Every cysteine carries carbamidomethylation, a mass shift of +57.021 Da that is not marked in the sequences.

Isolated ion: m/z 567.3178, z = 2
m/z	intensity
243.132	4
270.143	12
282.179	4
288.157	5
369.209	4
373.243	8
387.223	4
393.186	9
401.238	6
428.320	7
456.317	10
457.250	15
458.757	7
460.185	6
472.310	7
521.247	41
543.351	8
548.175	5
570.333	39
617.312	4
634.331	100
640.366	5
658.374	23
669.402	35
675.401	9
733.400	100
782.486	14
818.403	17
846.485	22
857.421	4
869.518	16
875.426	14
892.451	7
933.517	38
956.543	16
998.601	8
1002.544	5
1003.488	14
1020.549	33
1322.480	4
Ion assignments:
m/z 393.186: y(3) +M(ox)AR
m/z 521.247: y(4) +Q
m/z 634.331: y(5) +I
m/z 733.400: y(6) +V
m/z 846.485: y(7) +L
m/z 933.517: y(8) +S
m/z 1020.549: y(9) +S
m/z 288.157: b(3) +LSS
m/z 401.238: b(4) +L
m/z 457.250: y(4)-CH4SO
m/z 570.333: y(5)-CH4SO
m/z 617.312: y(5)-NH3
m/z 669.402: y(6)-CH4SO
m/z 782.486: y(7)-CH4SO
m/z 869.518: y(8)-CH4SO
m/z 956.543: y(9)-CH4SO
m/z 1002.544: y(9)-H2O
m/z 270.143: b(3)-H2O
m/z 373.243: a(4)
m/z 387.223: internal SSLV
First choice: LSSLVIQM(ox)AR (very strong, 99%)
Theoretical neutral mass: 1132.6274 Da; Precursor error: -5.6 ppm; Matched intensity: 76%; Backbone bonds with an ion: 7 of 9; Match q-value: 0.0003

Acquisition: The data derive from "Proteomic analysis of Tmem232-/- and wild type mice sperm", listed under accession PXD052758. The sample comes from Mus musculus. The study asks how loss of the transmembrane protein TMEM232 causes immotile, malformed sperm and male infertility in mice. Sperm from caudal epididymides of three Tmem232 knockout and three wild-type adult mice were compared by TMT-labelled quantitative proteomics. Enzyme used for proteolysis: trypsin. For these measurements the instrument was timsTOF Pro. Note that fragments of known charge are reported as if singly charged.